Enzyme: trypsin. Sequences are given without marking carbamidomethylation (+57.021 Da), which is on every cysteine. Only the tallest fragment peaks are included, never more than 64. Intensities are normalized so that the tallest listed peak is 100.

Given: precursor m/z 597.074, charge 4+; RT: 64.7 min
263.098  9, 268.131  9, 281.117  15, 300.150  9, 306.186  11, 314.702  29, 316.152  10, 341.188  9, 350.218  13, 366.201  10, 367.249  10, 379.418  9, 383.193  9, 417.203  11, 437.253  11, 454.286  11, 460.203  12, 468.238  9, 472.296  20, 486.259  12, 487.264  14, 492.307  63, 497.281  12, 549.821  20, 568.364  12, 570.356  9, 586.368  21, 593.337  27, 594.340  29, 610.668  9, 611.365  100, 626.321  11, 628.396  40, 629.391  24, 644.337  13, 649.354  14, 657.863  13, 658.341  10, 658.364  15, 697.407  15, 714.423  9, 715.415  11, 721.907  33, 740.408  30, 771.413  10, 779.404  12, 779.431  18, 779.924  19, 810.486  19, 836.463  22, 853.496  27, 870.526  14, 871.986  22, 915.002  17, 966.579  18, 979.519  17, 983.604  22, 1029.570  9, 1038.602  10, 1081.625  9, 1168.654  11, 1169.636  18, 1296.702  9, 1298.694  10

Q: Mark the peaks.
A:
628.396	y5
314.702	y5 2+
870.526	y7 +LE
983.604	y8 +L
492.307	y8 2+
549.821	y9 2+ +D
593.337	y10 2+ +S
657.863	y11 2+ +E
721.907	y12 2+ +K
779.431	y13 2+ +D
915.002	y16 2+ +SAI
979.519	y17 2+ +E
644.337	b6
611.365	y5-NH3
306.186	y5-NH3 2+
740.408	y6-NH3
853.496	y7-NH3
966.579	y8-NH3
1081.625	y9-NH3
1168.654	y10-NH3
1296.702	y11-H2O
649.354	y11-NH3 2+
626.321	b6-H2O
316.152	internal SDL
367.249	internal PLR
417.203	internal SLES
486.259	internal IDKE
658.364	y11 2+ 13C

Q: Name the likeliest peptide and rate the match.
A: NLSLESAIDKESDLLEPLRSR
Chance of being right: 99%
Could also be: none

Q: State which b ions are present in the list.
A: b6.

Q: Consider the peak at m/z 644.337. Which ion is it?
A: Ion: b6. m/z: 644.337. Corresponds to the first 6 residues (NLSLES), charge 1+.

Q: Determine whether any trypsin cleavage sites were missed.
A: n = 2; after K10 and R19.

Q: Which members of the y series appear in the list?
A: y5, y7, y8, y9, y10, y11, y12, y13, y16 and y17.